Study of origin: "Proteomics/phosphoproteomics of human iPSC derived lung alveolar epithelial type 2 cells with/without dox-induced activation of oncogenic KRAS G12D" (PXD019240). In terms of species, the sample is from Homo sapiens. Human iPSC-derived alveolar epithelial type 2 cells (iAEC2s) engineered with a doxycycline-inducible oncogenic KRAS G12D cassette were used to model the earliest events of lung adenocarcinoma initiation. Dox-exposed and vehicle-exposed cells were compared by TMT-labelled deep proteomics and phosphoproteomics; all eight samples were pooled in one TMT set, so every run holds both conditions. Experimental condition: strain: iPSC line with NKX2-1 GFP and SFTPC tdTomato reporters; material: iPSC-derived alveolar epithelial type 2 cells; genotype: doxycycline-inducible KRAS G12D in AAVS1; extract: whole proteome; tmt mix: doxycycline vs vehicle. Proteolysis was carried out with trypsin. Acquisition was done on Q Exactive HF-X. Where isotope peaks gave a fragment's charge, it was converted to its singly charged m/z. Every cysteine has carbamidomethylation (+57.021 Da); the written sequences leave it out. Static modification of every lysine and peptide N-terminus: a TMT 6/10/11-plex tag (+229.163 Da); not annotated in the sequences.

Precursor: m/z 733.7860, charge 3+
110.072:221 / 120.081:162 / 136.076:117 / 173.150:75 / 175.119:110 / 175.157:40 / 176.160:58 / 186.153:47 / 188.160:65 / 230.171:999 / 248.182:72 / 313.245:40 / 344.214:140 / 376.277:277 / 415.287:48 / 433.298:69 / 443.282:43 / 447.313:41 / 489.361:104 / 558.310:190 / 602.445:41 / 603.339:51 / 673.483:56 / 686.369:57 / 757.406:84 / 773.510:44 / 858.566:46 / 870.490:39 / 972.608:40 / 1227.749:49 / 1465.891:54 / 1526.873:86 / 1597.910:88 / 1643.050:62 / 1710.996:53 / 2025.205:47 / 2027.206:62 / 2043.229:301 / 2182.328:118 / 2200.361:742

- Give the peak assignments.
  tag ion 230.171; b1 344.214; y1 376.277; a2 415.287; b2 443.282; y2 489.361; b3 558.310; y3 602.445; y4 673.483; b4 686.369; b5 757.406; y6 858.566; b6 870.490; y7 972.608; b7 1227.749; b10 1526.873; b11 1597.910; b12 1710.996

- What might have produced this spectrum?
  NVDQAIKNGQALLK, confident, 99%

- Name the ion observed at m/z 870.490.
  The signal at m/z 870.490 corresponds to b6, namely the first 6 residues (NVDQAI), charge 1+.

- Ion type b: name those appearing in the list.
  b1, b2, b3, b4, b5, b6, b7, b10, b11 and b12.